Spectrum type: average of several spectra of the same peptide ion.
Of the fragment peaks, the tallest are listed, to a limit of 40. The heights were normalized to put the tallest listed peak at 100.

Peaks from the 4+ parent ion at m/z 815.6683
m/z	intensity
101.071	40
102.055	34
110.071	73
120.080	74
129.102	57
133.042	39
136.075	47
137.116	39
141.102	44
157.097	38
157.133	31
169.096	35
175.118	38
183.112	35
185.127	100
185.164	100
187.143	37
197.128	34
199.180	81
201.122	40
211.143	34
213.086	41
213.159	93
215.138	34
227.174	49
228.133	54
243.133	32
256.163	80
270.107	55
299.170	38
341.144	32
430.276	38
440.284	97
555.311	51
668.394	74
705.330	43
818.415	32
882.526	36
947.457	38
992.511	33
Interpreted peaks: 101.07 Imm-Q; 102.06 Imm-E; 110.07 Imm-H
Best candidate: [Carboxymethyl]-IVILPHQDLCPDGAVLEANSGETILDAALR[Carboxymethyl]
Est. probability: 0.60

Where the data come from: The sample is from Escherichia coli. The method of fragmentation was HCD.